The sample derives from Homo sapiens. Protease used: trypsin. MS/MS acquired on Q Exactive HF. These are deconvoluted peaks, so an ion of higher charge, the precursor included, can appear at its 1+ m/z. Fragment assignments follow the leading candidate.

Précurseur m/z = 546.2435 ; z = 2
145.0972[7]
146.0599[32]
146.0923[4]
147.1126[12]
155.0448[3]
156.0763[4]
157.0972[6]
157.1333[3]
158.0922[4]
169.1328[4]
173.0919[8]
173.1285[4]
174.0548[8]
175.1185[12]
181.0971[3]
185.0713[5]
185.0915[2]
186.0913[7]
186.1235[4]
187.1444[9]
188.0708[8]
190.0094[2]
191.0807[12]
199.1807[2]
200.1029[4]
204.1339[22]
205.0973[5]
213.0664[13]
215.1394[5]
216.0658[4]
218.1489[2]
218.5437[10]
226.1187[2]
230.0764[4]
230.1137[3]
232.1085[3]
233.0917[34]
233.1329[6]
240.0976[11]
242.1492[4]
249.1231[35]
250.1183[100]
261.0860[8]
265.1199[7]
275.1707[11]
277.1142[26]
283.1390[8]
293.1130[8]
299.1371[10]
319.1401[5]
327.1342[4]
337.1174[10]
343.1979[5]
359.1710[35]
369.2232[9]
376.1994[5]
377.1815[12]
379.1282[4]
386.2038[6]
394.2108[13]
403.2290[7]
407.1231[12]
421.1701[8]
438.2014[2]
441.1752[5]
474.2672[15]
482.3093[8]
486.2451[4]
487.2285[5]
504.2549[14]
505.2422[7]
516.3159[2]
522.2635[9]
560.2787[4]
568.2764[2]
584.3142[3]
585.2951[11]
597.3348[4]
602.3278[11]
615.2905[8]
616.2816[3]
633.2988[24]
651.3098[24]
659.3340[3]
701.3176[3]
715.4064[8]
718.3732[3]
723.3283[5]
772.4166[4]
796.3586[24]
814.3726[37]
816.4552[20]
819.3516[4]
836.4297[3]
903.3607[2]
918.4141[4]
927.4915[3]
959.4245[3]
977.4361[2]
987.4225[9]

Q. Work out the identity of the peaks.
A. y1+ (147.1126); y2-H2O+ (186.1235); y2+ (204.1339); a2+ (250.1183); b2-NH3+ (261.0860); y3-H2O+ (376.1994); y3-NH3+ (377.1815); y3+ (394.2108); internal-YEQ (421.1701); b3+ (441.1752); y4-H2O+ (504.2549); y4-NH3+ (505.2422); y4+ (522.2635); y5-H2O+ (633.2988); y5+ (651.3098); y6-H2O+ (796.3586); y6+ (814.3726); y7-H2O+ (959.4245); y7+ (977.4361)

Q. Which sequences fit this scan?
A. NYYEQW(kyn)GK
Est. probability: 90%

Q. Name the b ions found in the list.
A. b3.